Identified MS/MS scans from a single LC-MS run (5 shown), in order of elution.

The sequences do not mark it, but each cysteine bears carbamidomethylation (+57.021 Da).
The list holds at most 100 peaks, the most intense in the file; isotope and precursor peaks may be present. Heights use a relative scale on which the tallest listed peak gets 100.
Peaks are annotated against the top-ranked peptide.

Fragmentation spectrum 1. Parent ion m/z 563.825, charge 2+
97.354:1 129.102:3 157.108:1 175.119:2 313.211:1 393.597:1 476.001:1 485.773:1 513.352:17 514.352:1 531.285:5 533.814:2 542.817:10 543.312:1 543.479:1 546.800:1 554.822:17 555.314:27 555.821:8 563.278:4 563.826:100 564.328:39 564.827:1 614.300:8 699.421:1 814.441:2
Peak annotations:
- 175.12: y(1) +R
- 513.35: y(4) +KPL
- 699.42: y(6) +AD
- 814.44: y(7) +D
- 485.77: y(8)²⁺ +R
- 313.21: b(2) +RR
- 614.30: b(5) +DAD
- 157.11: y(1)-H2O
- 554.82: p-H2O²⁺
- 555.31: p-NH3²⁺
- 563.83: p²⁺
- 514.35: y(4) 13C
- 555.82: p-NH3²⁺ 13C
- 564.33: p²⁺ 13C
- 564.83: p²⁺ 13C2
Proposed sequence: RRDADKPLR, 99%
Chemical formula: C46H83N19O14; Calculated monoisotopic mass: 1125.6367 Da; Protein: DNA-directed RNA polymerase subunit beta' (rpoC, Q88QP1); Order not fixed by the main ion series: A4-D5, K6-L8

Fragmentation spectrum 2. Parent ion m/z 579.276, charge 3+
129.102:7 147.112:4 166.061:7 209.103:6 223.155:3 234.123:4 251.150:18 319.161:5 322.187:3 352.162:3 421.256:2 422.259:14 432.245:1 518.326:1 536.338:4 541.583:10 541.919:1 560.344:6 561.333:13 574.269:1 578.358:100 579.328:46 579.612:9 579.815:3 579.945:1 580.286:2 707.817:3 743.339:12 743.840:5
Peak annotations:
- 147.11: y(1) +K
- 319.16: y(3) +GD
- 432.25: y(4) +I
- 560.34: y(5) +K
- 707.82: y(12)²⁺
- 743.34: y(13)²⁺ +A
- 541.58: y(14)³⁺ +H
- 251.15: b(2) +LH
- 322.19: b(3) +A
- 574.27: b(5) +HD
- 352.16: b(6)²⁺ +E
- 129.10: y(1)-H2O
- 223.16: a(2)
- 209.10: HA internal
- 541.92: y(14)³⁺ 13C
- 743.84: y(13)²⁺ 13C
Proposed sequence: LHAHDEANQCKIGDK, 99%
Chemical formula: C71H114N24O25S; Calculated monoisotopic mass: 1734.8108 Da; Protein: Small ribosomal subunit protein uS17 (rpsQ, Q88QM6); Order not fixed by the main ion series: H4-D5, A7-C10, G13-D14

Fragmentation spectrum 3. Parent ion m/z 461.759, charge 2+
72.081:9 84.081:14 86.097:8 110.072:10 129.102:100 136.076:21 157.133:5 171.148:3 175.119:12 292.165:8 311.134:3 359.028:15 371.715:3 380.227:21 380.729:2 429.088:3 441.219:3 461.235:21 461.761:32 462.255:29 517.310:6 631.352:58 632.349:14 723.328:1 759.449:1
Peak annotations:
- 175.12: y(1) +R
- 517.31: y(4) +QLT
- 631.35: y(5) +N
- 759.45: y(6) +K
- 380.23: y(6)²⁺
- 292.17: b(2) +YK
- 371.72: y(6)-NH3²⁺
- 461.76: p²⁺
- 84.08: imm. K-NH3
- 86.10: imm. L/I
- 136.08: imm. Y
- 380.73: y(6)²⁺ 13C
- 632.35: y(5) 13C
Proposed sequence: YKNQLTR, 98%
Chemical formula: C40H67N13O12; Calculated monoisotopic mass: 921.5032 Da; Protein: Tail-specific protease prc (prc, Q88M55); Order not fixed by the main ion series: Q4-T6

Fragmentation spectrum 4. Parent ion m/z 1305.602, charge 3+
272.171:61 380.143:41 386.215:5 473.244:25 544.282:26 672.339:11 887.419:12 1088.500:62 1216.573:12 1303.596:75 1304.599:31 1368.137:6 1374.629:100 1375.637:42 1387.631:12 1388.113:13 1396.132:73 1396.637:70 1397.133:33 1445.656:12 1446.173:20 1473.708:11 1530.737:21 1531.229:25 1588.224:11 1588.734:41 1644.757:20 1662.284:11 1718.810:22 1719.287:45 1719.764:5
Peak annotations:
- 272.17: y(2) +PR
- 386.22: y(3) +N
- 473.24: y(4) +S
- 544.28: y(5) +A
- 672.34: y(6) +Q
- 887.42: y(8) +SQ
- 1088.50: y(10) +SN
- 1216.57: y(11) +Q
- 1303.60: y(12) +S
- 1374.63: y(13) +A
- 1473.71: y(14) +V
- 1644.76: y(16) +GN
- 1396.13: y(27)²⁺
- 1445.66: y(28)²⁺ +V
- 1530.74: y(30)²⁺ +GL
- 1588.22: y(31)²⁺ +D
- 1718.81: y(33)²⁺ +NF
- 380.14: b(3) +SYE
- 1387.63: y(27)-NH3²⁺
- 1304.60: y(12) 13C
- 1375.64: y(13) 13C
- 1396.64: y(27)²⁺ 13C
- 1397.13: y(27)²⁺ 13C2
- 1531.23: y(30)²⁺ 13C
Proposed sequence: SYEVNFDGLVGPTHNYGGLSYGNVASQSNSQQASNPR, 99%
Chemical formula: C167H248N50O60; Calculated monoisotopic mass: 3913.7892 Da; Protein: N-succinylarginine dihydrolase (astB, Q88EI5); Order not fixed by the main ion series: S1-E3, N5-F6, G8-L9, G11-Y21, G22-N23, S28-N29, S30-Q31, P36-R37

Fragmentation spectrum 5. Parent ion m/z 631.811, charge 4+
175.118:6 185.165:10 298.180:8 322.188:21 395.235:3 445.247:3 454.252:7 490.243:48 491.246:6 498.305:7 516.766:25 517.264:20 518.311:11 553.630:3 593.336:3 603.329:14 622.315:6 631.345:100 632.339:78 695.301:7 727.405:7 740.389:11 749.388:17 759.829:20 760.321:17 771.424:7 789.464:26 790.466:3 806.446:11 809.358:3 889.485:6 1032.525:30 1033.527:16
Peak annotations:
- 175.12: y(1) +R
- 490.24: y(4) +PSM
- 603.33: y(5) +L
- 740.39: y(6) +H
- 695.30: y(11)²⁺
- 759.83: y(12)²⁺ +E
- 809.36: y(13)²⁺ +V
- 498.31: b(4)
- 298.18: b(5)²⁺ +P
- 806.45: b(7) +PN
- 454.25: b(8)²⁺ +T
- 889.49: b(8)-H2O
- 445.25: b(8)-H2O²⁺
- 491.25: y(4) 13C
Proposed sequence: LDRLPPNTVEDEFEEHLPSMR, 99%
Chemical formula: C109H170N30O37S; Calculated monoisotopic mass: 2523.2064 Da; Protein: Uncharacterized protein (PP_2875, Q88IX4); Order not fixed by the main ion series: L1-L4, P6-N7, D11-E15, P18-M20

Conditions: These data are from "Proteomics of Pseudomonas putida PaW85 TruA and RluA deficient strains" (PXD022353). The material is from Pseudomonas putida KT2440. Experimental condition: strain: PaW85 (KT2440 isogenic); material: whole cells; genotype: truA deletion; medium: M9 glucose + casamino acids; time: mid-log phase. Peptides were generated by digestion with trypsin. Data acquired on LTQ Orbitrap XL.